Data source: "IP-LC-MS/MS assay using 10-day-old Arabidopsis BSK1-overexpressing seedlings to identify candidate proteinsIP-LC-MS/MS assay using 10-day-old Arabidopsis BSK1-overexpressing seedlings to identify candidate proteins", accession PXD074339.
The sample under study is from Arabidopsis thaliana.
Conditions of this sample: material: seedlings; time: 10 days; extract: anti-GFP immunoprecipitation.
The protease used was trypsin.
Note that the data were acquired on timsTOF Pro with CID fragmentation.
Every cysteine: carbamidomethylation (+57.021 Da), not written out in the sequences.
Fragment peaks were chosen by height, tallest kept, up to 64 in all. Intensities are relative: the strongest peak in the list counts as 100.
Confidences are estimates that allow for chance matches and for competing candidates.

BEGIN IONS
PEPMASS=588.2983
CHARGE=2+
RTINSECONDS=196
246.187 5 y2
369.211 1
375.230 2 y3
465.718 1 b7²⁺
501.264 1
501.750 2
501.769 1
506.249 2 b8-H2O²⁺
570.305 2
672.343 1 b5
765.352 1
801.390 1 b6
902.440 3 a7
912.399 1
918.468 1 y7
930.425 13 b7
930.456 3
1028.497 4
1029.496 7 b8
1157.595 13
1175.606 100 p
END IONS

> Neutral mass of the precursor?
1174.582 Da; that is (m/z − 1.00728) times 2.

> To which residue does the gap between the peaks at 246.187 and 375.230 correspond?
The gap comes to 129.043. The residue that fits is glutamate (E), residue mass 129.043.

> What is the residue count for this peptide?
It contains 9 residues.

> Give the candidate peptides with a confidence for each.
* EKEREEEVK	very high, 99%